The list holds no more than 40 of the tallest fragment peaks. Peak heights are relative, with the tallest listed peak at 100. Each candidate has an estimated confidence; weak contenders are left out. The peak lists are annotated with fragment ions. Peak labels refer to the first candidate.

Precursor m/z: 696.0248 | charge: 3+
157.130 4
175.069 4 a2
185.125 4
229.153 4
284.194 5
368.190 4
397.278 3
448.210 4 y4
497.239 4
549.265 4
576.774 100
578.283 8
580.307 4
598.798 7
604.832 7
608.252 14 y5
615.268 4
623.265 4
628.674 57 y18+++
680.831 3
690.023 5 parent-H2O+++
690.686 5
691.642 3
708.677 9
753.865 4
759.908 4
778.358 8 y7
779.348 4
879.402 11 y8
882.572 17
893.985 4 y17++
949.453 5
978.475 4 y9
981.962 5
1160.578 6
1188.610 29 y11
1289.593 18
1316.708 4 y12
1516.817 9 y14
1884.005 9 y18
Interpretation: DSPGNVSLKPLVTGIC[Carbamidomethyl]GTDR (99%)
Modifications: carbamidomethylation on C16 | Formula: C87H148N26O31S | Monoisotopic mass: 2085.0525 Da | Mass error: +0.1 ppm | Intensity explained: 40% | From protein: Glucose 1-dehydrogenase (CSP5_0708, A0A1N5TVS6) | Position in protein: 25-44 | Order taken from the database: D1-S2, G4-V6, S7-L8, P10-L11, G14-I15, G17-R20

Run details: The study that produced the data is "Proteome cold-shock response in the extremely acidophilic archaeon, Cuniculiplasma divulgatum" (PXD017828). The origin of the sample is Cuniculiplasma divulgatum. The study asks how the acidophilic archaeon Cuniculiplasma divulgatum responds to a short cold shock. Triplicate exponential cultures grown at 37 °C were split; one half was placed at 0 °C for 3 h while the other half stayed at 37 °C, and intracellular proteomes were compared by label-free quantification. Protein cleavage by trypsin.